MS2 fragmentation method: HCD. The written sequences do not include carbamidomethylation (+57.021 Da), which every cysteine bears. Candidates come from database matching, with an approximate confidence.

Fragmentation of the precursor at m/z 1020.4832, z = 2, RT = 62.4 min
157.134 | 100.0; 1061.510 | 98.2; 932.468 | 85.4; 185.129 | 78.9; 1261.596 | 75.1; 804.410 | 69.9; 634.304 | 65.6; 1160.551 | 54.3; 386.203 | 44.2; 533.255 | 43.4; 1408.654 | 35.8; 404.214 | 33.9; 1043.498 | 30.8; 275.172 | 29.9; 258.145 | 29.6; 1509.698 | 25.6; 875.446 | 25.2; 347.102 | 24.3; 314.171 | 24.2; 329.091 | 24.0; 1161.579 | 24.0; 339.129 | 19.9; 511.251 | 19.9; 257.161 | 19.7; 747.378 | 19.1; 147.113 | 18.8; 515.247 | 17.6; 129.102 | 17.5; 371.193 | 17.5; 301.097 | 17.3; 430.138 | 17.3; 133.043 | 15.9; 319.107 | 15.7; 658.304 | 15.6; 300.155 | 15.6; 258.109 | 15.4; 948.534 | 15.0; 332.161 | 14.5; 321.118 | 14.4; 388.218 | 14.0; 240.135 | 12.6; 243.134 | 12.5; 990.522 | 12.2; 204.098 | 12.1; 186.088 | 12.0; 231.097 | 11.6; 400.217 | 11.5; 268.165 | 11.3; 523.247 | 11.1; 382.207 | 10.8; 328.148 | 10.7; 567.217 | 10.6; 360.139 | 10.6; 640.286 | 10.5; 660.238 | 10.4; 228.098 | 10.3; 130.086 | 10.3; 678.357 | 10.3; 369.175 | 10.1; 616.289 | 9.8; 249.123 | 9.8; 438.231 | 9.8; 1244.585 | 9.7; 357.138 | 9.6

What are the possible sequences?
ALEGCTFTVEGAGLTEEQK
Certainty: firm, 99%
Lower-ranked matches: none

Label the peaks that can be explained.
157.134 a2, 1061.510 y10, 932.468 y9, 185.129 b2, 804.410 y7, 634.304 y5, 386.203 y3-H2O, 533.255 y4, 404.214 y3, 1043.498 y10-H2O, 275.172 y2, 258.145 y2-NH3, 875.446 y8, 347.102 EGC internal, 314.171 b3, 329.091 EGC-H2O internal, 257.161 y2-H2O, 147.113 y1, 515.247 y4-H2O, 129.102 y1-H2O, 371.193 b4, 301.097 GCT-H2O internal, 133.043 immonium C(cam), 319.107 GCT internal, 300.155 LEG internal, 258.109 EQ internal, 243.134 LE internal, 186.088 GAG internal, 231.097 TE internal, 360.139 TEE internal, 130.086 y1-NH3, 616.289 y5-H2O, 249.123 TF internal

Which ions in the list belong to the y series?
y1, y2, y3, y4, y5, y7, y8, y9 and y10.

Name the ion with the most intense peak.
m/z 157.134 corresponds to a2, i.e. the first 2 residues (AL), charge 1+, minus CO.

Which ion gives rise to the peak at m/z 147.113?
The signal at m/z 147.113 is annotated y1: the last residue (K), charge 1+.

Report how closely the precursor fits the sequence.
With a calculated m/z of 1020.4831, the error comes to +0.1 ppm.